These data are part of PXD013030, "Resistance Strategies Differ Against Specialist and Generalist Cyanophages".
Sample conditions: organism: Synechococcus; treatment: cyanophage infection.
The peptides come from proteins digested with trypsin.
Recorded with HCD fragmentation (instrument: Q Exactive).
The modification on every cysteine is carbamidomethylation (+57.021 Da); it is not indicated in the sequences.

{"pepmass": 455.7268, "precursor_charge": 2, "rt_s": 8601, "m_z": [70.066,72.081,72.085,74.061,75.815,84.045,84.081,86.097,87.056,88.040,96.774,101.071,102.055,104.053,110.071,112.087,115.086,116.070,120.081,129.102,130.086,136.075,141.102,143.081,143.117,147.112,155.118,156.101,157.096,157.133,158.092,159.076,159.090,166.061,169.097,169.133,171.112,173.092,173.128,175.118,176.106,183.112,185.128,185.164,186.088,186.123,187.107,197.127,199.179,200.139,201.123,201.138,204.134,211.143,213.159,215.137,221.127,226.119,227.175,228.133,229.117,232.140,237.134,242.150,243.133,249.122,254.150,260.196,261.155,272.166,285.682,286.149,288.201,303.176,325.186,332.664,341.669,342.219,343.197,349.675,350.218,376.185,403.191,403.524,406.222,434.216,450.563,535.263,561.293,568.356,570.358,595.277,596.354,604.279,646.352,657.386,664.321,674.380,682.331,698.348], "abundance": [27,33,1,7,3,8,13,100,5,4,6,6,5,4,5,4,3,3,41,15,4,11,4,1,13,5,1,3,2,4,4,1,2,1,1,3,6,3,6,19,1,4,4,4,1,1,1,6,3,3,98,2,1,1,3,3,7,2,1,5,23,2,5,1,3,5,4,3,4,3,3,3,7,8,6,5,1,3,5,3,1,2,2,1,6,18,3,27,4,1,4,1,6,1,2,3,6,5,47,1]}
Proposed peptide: DIFTMGAR
Posterior probability: 98%
Molecular formula: C39H63N11O12S
Calculated mass: 909.4378 Da
Error: +1.3 ppm
Explained intensity: 55%
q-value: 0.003
Neutral mass: 909.439 Da
Order taken from the database: D1-I2, G6-A7
Identified fragments:
74.061  immonium T
86.097  immonium L/I
88.040  a1
104.053  immonium M
112.087  immonium R-NH3
120.081  immonium F
158.092  y1-NH3
175.118  y1
201.123  a2
221.127  int. FT-CO
229.117  b2
249.122  int. FT
286.149  y3-NH3
303.176  y3
332.664  y6-H2O^2
341.669  y6^2
376.185  b3
434.216  y4
535.263  y5
664.321  y6-H2O
682.331  y6